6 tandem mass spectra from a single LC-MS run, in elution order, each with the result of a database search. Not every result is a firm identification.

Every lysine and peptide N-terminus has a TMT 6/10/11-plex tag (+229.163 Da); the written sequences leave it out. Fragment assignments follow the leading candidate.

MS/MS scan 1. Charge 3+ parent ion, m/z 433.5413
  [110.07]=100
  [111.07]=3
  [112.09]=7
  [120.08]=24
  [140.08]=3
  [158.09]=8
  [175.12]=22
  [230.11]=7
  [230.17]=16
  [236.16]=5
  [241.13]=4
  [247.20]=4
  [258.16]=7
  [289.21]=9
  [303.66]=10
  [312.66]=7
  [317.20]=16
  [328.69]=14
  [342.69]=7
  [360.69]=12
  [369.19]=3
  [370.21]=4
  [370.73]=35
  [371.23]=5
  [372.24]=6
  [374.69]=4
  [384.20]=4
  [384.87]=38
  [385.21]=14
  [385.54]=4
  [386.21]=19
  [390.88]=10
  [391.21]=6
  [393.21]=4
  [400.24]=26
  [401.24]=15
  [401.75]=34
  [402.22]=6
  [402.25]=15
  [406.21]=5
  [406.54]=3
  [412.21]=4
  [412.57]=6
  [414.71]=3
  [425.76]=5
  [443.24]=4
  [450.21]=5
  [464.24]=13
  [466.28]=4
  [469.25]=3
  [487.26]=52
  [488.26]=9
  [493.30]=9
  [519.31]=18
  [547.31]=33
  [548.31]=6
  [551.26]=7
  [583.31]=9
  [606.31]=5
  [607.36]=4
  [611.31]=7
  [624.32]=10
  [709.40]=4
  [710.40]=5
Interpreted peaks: none made
Best hit: unassigned

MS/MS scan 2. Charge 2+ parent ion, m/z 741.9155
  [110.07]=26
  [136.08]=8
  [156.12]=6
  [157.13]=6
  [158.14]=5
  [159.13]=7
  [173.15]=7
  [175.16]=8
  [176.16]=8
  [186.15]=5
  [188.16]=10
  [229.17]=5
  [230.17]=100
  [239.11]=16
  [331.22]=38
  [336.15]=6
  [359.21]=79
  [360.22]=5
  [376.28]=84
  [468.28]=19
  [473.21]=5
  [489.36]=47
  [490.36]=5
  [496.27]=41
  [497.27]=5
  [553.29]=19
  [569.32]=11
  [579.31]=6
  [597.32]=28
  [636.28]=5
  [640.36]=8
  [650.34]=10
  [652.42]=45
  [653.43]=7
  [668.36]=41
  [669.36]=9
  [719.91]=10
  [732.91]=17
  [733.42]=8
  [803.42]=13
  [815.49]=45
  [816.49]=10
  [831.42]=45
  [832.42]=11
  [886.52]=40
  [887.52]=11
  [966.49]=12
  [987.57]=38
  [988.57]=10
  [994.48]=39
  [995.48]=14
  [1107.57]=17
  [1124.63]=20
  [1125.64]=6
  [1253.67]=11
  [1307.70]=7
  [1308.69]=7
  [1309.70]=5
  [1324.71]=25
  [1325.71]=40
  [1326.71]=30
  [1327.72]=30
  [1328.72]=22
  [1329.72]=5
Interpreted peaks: y1 at 175.16, y6 at 987.57, y7 at 1124.63, b1 at 359.21, b2 at 496.27, b3 at 553.29, b6^2 at 597.32, b7 at 1308.69, y7-17 at 1107.57, a1 at 331.22, a2 at 468.28, precursor-18^2 at 732.91, imm(H) at 110.07, imm(W) at 159.13, b1+i at 360.22, b2+i at 497.27, y6+i at 988.57, y7+i at 1125.64, b7+i at 1309.70
Best hit: EHGKPWDR
Confidence: unlikely, 25%

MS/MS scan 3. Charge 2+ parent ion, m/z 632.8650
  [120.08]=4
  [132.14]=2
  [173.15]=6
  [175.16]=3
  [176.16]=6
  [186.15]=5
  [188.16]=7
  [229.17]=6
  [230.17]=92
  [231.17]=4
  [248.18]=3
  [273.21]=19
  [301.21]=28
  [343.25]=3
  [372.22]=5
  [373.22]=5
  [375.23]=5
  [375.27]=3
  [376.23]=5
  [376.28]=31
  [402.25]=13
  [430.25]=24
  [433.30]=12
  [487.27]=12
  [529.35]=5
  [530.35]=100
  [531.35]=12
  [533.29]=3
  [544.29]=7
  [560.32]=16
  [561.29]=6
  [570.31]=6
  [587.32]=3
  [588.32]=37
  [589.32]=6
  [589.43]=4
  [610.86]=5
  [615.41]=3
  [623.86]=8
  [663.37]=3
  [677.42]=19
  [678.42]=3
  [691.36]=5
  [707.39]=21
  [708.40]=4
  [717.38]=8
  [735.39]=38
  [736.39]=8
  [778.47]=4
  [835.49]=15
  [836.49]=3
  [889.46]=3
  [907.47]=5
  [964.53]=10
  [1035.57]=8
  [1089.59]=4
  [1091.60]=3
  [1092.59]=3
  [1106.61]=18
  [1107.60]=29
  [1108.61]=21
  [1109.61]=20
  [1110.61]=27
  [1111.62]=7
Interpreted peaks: none made
Best hit: not identified

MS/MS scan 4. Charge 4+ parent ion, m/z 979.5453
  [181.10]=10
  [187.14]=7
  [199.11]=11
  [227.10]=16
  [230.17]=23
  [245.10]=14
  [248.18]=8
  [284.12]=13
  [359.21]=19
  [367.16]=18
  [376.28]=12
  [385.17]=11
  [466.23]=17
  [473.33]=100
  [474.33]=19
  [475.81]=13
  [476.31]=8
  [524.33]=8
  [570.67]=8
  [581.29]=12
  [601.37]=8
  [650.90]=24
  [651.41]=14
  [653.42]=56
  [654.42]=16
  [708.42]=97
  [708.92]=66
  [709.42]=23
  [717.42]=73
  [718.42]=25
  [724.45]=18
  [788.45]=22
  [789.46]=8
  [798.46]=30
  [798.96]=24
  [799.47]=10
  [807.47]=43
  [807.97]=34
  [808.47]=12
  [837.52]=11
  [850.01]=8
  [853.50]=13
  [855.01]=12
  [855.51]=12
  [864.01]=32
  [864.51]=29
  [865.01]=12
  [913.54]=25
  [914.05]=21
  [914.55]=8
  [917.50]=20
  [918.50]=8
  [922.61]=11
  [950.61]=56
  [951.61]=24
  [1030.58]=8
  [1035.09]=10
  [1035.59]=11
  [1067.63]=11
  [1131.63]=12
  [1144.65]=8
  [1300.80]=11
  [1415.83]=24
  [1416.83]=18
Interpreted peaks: y1 at 376.28, y2^2 at 245.10, y14^2 at 837.52, y1-17 at 359.21, y5 or b6 at 788.45
Best hit: VPPPAPPSKPKEAEEAPASTNESQDSPLK
Confidence: possible, 50%

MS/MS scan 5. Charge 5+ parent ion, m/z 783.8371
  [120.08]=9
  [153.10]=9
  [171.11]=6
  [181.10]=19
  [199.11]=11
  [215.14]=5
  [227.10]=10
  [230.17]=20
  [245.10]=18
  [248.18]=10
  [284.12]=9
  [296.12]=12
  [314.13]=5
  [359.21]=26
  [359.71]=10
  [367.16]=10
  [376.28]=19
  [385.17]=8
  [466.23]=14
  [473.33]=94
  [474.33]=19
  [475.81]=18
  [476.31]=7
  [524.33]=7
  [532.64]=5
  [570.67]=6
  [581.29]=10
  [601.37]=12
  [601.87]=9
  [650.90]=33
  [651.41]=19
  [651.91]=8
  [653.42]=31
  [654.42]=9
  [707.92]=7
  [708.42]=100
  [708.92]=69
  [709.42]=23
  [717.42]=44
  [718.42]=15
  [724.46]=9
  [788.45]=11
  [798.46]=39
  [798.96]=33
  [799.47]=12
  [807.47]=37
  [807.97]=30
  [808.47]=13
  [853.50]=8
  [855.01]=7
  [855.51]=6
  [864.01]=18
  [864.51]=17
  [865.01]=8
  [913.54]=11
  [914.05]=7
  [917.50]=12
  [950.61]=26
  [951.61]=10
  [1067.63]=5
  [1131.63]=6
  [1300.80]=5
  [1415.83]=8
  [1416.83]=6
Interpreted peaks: y1 at 376.28, y2^2 at 245.10, y26^3 at 1131.63, y1-17 at 359.21, y5 or b6 at 788.45
Best hit: VPPPAPPSKPKEAEEAPASTNESQDSPLK
Confidence: possible, 50%

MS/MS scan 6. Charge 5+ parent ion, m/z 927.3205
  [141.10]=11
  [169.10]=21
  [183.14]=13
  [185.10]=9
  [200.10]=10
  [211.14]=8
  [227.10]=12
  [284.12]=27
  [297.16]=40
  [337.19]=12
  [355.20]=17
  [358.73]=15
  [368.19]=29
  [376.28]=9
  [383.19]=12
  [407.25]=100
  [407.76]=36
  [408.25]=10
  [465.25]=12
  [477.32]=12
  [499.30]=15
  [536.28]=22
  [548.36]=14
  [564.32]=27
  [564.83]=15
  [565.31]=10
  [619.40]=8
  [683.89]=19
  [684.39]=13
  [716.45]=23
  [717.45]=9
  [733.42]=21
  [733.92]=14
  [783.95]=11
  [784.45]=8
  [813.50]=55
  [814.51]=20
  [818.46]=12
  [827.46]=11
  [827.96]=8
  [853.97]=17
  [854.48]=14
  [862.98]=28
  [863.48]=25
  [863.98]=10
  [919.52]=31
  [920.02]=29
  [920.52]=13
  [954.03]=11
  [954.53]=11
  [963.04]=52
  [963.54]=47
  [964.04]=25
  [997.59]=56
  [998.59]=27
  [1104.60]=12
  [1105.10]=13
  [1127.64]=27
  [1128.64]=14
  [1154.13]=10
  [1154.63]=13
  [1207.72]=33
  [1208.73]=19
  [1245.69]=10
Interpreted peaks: y1 at 376.28, y2 at 477.32, y3 at 548.36, y4 at 619.40, y5 at 716.45, y5^2 at 358.73, y6 at 813.50, y6^2 at 407.25, y8 at 997.59, y8^2 at 499.30, y10 at 1207.72, b8 at 1127.64, b8^2 at 564.32, b11^2 at 683.89, b12^2 at 733.42, b13^2 at 783.95, b14^2 at 827.46, b15^2 at 862.98, b16^2 at 919.52, b17^2 at 963.04, b20^2 at 1104.60, b21^2 at 1154.13, y5+i at 717.45, y6+i at 814.51, y8+i at 998.59, b8+i at 1128.64, y10+i at 1208.73
Best hit: YRLPPGVDPAAVTSALSPEGVLSIQAAPAPAQAPLPSPPAATK
Confidence: probable, 90%
Order not fixed by the main ion series: Y1-D8, P9-A11, P18-G20, L22-A33, P34-L35, P36-S37

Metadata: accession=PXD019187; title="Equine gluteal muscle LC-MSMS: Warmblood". Sample from Equus caballus. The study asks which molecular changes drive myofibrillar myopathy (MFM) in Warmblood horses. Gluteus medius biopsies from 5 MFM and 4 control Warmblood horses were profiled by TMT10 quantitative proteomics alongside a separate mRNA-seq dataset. Conditions of this sample: strain: Warmblood; material: gluteus medius muscle; mixed groups: myofibrillar myopathy and control horses in one TMT10 set; extract: RIPA buffer protein extract, tryptic peptides. Digestion protease: trypsin. Acquisition instrument: Q Exactive HF. The fragment scans are low resolution (about ±0.5 m/z).